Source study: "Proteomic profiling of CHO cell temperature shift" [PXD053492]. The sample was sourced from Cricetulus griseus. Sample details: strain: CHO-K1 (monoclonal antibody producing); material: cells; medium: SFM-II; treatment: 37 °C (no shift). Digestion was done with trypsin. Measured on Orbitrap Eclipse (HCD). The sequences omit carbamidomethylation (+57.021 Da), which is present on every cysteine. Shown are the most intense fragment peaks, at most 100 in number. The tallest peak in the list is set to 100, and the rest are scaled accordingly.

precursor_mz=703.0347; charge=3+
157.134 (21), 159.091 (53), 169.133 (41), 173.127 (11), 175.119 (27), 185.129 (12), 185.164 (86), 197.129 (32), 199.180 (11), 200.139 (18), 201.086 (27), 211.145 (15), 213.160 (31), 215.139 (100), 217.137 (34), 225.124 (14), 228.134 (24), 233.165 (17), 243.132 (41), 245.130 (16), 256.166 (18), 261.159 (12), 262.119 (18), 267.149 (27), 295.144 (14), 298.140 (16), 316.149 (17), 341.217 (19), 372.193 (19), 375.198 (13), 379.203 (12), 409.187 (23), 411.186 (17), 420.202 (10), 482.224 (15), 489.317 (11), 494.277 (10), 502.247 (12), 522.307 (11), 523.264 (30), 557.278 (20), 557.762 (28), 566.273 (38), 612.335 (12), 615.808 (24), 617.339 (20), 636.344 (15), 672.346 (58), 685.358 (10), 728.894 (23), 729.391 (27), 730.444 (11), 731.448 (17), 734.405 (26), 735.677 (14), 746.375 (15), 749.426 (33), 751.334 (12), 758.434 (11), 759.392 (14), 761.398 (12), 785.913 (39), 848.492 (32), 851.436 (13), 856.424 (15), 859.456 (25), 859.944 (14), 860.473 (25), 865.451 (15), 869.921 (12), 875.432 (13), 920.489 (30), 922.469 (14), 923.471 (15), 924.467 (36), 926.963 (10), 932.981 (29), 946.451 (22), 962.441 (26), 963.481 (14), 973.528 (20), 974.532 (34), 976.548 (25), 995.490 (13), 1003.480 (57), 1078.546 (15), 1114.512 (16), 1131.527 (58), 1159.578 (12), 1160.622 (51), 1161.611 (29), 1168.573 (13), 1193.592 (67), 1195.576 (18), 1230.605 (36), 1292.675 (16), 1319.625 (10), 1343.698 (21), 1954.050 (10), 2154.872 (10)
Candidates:
* EIFFNILVQGAEEANKER (90%)
PTMs: none
Molecular formula: C94H147N25O30
Monoisotopic mass: 2106.0746 Da
Mass error: +3.7 ppm
Bond coverage: 13 of 17
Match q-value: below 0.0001
Precursor neutral mass: 2106.082 Da
Peak assignments: 175.119 is y(1) | 215.139 is a(2) | 225.124 is b(2)-18 | 243.132 is b(2) | 341.217 is internal NIL | 372.193 is b(3)-18 | 409.187 is internal FFN | 502.247 is y(9)^2 | 557.278 is y(10)-18^2 | 557.762 is y(10)-17^2 | 566.273 is y(10)^2 | 615.808 is y(11)^2 | 617.339 is y(5) | 672.346 is y(12)^2 | 728.894 is y(13)^2 | 729.391 is y(13)^2 isotope | 746.375 is y(6) | 785.913 is y(14)^2 | 859.456 is y(15)^2 | 875.432 is y(7) | 924.467 is y(16)-17^2 | 932.981 is y(16)^2 | 946.451 is y(8) | 976.548 is b(8) | 1003.480 is y(9) | 1114.512 is y(10)-17 | 1131.527 is y(10) | 1161.611 is b(10) | 1230.605 is y(11) | 1343.698 is y(12)